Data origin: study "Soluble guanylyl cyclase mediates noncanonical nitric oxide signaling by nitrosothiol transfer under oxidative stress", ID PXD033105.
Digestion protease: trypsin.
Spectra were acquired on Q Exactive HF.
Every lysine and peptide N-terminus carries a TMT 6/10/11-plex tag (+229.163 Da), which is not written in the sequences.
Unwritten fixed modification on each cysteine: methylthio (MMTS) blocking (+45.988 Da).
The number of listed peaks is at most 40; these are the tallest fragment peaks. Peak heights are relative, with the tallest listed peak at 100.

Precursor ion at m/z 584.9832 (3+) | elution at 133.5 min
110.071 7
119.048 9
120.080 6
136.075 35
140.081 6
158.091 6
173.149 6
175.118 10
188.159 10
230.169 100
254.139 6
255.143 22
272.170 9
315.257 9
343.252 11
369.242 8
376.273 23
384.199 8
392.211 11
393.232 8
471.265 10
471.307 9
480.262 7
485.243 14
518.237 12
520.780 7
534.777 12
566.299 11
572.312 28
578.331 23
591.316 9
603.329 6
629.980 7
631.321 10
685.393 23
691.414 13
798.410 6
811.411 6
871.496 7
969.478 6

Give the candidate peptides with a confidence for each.
1) RCLYASVLTAQPR	0.99

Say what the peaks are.
175.118	y1
272.170	y2
471.265	y4
572.312	y5
685.393	y6
871.496	y8
811.411	b4
969.478	b6
485.243	b6²⁺
534.777	b7²⁺
591.316	b8²⁺
158.091	y1-NH3
255.143	y2-NH3
518.237	b2-NH3
631.321	b3-NH3
136.075	immonium Y
230.169	tag ion

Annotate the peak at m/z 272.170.
The peak at m/z 272.170 belongs to y2, i.e. the last 2 residues (PR), charge 1+.

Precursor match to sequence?
Since the calculated m/z is 584.9865, the error works out to -5.7 ppm.

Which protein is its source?
Elongation factor 2 (Eef2, P58252, Mus musculus), residues 727 to 739 (other genes whose proteins hold it: 2).